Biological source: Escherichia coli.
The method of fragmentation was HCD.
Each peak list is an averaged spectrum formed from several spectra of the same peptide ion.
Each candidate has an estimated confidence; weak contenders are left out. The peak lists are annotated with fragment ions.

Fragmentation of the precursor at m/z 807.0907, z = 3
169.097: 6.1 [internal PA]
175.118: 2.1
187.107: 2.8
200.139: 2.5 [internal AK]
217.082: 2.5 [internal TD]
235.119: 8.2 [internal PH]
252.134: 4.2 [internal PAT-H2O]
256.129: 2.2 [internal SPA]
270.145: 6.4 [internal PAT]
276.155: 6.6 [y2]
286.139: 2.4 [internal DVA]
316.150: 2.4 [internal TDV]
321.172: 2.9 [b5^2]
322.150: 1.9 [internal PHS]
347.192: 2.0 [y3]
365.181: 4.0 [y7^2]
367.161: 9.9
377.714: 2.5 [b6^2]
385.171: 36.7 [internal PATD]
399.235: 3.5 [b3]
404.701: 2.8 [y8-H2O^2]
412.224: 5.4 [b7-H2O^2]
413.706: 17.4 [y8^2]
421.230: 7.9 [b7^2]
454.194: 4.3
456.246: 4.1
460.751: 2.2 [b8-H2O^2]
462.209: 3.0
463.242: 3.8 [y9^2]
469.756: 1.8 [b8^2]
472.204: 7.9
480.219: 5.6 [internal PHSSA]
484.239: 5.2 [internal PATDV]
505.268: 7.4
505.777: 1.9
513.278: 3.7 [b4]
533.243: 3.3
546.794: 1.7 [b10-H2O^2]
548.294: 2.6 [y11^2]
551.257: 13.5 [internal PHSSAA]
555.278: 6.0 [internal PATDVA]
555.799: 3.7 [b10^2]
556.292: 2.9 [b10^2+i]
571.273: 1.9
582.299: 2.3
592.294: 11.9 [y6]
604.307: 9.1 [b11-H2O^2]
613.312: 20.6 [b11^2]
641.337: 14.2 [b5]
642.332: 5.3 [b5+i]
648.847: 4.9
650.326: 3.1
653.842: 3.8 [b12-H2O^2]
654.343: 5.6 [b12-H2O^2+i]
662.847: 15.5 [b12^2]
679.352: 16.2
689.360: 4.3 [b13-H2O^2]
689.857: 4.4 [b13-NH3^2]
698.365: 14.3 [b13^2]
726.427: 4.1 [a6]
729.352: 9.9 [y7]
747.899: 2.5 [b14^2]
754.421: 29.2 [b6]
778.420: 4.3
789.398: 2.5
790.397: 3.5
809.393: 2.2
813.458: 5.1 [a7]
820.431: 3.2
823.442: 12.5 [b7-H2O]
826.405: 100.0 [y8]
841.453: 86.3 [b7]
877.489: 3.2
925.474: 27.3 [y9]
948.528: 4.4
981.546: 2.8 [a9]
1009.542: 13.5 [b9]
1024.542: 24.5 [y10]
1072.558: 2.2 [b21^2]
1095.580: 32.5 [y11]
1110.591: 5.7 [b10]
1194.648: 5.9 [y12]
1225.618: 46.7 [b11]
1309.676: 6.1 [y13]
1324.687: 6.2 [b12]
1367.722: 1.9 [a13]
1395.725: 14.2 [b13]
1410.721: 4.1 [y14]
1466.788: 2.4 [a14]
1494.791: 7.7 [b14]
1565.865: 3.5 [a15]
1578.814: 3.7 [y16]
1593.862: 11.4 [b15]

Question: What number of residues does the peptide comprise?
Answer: 23 amino acid residues.

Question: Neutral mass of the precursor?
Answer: Result 2418.250 Da; calc: (m/z − 1.00728) × 3.

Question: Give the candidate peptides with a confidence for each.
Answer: RLENQLSPATDVAVVPHSSAAKE - 99%

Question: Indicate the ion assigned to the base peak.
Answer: You are looking at y8 at m/z 826.405, which corresponds to the last 8 residues (PHSSAAKE), charge 1+.

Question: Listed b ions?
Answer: b3, b4, b5, b6, b7, b8, b9, b10, b11, b12, b13, b14, b15 and b21.

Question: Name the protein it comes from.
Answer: Lipopolysaccharide assembly protein A (lapA, P0ACV4), residues 80 to 102.

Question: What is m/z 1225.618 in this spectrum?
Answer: The peak at m/z 1225.618 comes from b11, that is, the first 11 residues (RLENQLSPATD), charge 1+.